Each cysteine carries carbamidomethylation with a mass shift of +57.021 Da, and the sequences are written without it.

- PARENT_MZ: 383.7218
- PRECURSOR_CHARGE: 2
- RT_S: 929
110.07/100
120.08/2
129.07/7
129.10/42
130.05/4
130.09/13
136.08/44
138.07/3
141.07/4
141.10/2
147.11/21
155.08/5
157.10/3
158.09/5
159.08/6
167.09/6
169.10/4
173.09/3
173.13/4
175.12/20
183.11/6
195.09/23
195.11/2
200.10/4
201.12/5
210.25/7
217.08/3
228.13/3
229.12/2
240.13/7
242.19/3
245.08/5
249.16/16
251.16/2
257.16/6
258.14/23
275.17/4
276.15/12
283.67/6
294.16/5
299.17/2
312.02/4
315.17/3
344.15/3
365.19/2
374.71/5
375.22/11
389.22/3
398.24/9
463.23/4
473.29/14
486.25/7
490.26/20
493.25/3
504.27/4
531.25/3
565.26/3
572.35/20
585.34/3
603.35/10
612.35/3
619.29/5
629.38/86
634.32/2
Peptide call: HGVAQVR
Posterior probability: 0.99
Competing matches: -
Calculated mass: 765.4246 Da
Matched intensity: 54%
Bond coverage: 6 of 6
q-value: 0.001
From protein: Small ribosomal subunit protein uS15 (RPS13, P62277)
Protein positions: 58-64
Cleavage: one end was not made by the enzyme
Assigned peaks: 110.07 [imm H]; 129.10 [int GV-CO]; 157.10 [int GV]; 158.09 [y1-NH3]; 167.09 [a2]; 175.12 [y1]; 195.09 [b2]; 200.10 [int AQ]; 228.13 [int QV]; 257.16 [y2-NH3]; 294.16 [b3]; 299.17 [int VAQ]; 365.19 [b4]; 374.71 [precursor-H2O^2+]; 398.24 [int VAQV]; 473.29 [y4]; 493.25 [b5]; 572.35 [y5]; 612.35 [y6-NH3]; 629.38 [y6]

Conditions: The origin of the sample is Homo sapiens. enzyme=trypsin. Measured on LTQ Orbitrap (HCD).